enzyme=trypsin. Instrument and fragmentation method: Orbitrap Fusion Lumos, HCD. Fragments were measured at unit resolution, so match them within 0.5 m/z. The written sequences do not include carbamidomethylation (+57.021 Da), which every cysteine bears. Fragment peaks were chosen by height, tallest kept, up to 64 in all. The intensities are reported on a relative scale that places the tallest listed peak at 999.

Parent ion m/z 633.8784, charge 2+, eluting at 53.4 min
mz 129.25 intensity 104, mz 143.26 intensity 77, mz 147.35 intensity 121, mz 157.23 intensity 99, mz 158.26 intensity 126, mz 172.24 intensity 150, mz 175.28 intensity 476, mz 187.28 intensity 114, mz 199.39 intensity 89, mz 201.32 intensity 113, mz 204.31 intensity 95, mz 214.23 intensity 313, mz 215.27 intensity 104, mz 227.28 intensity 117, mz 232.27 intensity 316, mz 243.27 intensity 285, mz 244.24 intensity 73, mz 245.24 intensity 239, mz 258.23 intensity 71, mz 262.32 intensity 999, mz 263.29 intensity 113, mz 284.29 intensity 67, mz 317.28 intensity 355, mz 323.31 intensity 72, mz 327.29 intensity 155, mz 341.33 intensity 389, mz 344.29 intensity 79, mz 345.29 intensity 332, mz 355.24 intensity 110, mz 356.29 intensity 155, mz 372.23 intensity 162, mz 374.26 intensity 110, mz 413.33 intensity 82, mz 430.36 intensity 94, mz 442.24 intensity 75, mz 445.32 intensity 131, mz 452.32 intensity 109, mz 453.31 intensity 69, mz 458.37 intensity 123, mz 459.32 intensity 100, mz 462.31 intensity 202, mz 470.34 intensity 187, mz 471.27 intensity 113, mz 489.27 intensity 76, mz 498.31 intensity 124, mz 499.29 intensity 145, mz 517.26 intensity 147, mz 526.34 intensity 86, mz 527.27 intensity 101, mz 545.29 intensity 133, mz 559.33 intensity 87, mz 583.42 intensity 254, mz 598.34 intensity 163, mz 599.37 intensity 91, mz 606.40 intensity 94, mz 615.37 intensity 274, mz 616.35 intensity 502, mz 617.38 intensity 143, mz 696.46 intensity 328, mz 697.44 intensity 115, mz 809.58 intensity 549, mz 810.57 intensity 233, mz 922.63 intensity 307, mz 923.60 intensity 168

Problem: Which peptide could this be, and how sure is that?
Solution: SSGLILLLEHGK [99%]

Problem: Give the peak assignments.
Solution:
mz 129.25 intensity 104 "y1-H2O", mz 143.26 intensity 77 "?", mz 147.35 intensity 121 "y1", mz 157.23 intensity 99 "b2-H2O", mz 158.26 intensity 126 "?", mz 172.24 intensity 150 "?", mz 175.28 intensity 476 "b2", mz 187.28 intensity 114 "?", mz 199.39 intensity 89 "?", mz 201.32 intensity 113 "?", mz 204.31 intensity 95 "y2", mz 214.23 intensity 313 "b3-H2O", mz 215.27 intensity 104 "?", mz 227.28 intensity 117 "?", mz 232.27 intensity 316 "b3", mz 243.27 intensity 285 "?", mz 244.24 intensity 73 "?", mz 245.24 intensity 239 "?", mz 258.23 intensity 71 "?", mz 262.32 intensity 999 "?", mz 263.29 intensity 113 "?", mz 284.29 intensity 67 "?", mz 317.28 intensity 355 "a4", mz 323.31 intensity 72 "y3-H2O", mz 327.29 intensity 155 "b4-H2O", mz 341.33 intensity 389 "y3", mz 344.29 intensity 79 "?", mz 345.29 intensity 332 "b4", mz 355.24 intensity 110 "?", mz 356.29 intensity 155 "?", mz 372.23 intensity 162 "?", mz 374.26 intensity 110 "?", mz 413.33 intensity 82 "?", mz 430.36 intensity 94 "a5", mz 442.24 intensity 75 "?", mz 445.32 intensity 131 "?", mz 452.32 intensity 109 "y4-H2O", mz 453.31 intensity 69 "?", mz 458.37 intensity 123 "b5", mz 459.32 intensity 100 "?", mz 462.31 intensity 202 "?", mz 470.34 intensity 187 "y4", mz 471.27 intensity 113 "?", mz 489.27 intensity 76 "?", mz 498.31 intensity 124 "?", mz 499.29 intensity 145 "?", mz 517.26 intensity 147 "?", mz 526.34 intensity 86 "?", mz 527.27 intensity 101 "?", mz 545.29 intensity 133 "?", mz 559.33 intensity 87 "?", mz 583.42 intensity 254 "y5", mz 598.34 intensity 163 "?", mz 599.37 intensity 91 "?", mz 606.40 intensity 94 "?", mz 615.37 intensity 274 "?", mz 616.35 intensity 502 "?", mz 617.38 intensity 143 "?", mz 696.46 intensity 328 "y6", mz 697.44 intensity 115 "y6 isotope", mz 809.58 intensity 549 "y7", mz 810.57 intensity 233 "y7 isotope", mz 922.63 intensity 307 "y8", mz 923.60 intensity 168 "y8 isotope"

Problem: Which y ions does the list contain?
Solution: y1, y2, y3, y4, y5, y6, y7 and y8.

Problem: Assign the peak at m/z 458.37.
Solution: At m/z 458.37 the ion is b5, which denotes the first 5 residues (SSGLI), charge 1+.

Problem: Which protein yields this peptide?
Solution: Methyltransferase type 11 domain-containing protein (Tb09.211.4740, Q38D36), residues 296 to 307.

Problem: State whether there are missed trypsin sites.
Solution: Zero.